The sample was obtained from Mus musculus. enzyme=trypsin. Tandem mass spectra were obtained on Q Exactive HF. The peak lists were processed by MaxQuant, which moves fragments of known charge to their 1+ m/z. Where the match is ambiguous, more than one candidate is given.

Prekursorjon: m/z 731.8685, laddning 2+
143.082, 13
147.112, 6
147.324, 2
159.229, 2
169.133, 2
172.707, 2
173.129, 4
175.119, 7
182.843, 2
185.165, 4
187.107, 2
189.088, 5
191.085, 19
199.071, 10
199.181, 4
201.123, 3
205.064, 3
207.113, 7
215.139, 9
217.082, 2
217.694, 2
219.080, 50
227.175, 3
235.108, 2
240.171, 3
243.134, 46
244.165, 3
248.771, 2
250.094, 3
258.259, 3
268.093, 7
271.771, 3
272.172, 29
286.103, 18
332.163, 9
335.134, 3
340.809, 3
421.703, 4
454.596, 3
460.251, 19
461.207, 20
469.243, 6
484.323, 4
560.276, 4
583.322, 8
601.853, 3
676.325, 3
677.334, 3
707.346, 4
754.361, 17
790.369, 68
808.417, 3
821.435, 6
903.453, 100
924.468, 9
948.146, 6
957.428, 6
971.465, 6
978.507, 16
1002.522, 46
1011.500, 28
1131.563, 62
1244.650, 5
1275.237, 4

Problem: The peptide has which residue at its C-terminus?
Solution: Residue: arginine (R).

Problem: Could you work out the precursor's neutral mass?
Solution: Multiplying (m/z − 1.00728) by 2 gives a neutral mass of 1461.722 Da.

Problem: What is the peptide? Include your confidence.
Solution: SMIEVLNTDSTPR
Confidence: 0.90
Alternative assignments: -

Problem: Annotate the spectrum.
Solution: 903.453 [y8] | 790.369 [y7] | 1131.563 [y10] | 219.080 [b2] | 1002.522 [y9] | 243.134 [internal IE] | 272.172 [y2] | 461.207 [b4] | 191.085 [a2] | 460.251 [y4] | 199.071 [internal TD-H2O] | 332.163 [b3] | 215.139 [internal IE-CO] | 175.119 [y1] | 1244.650 [y11] | 189.088 [internal ST] | 560.276 [b5] | 676.325 [y6] | 217.082 [internal TD]

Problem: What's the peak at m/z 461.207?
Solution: m/z 461.207 is b4: the first 4 residues (SMIE), charge 1+.

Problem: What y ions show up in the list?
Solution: y1, y2, y4, y6, y7, y8, y9, y10 and y11.

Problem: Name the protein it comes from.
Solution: Tetratricopeptide repeat domain 13 (Ttc13, A0A1L1SSC7), residues 827 to 839.

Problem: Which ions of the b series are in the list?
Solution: b2, b3, b4 and b5.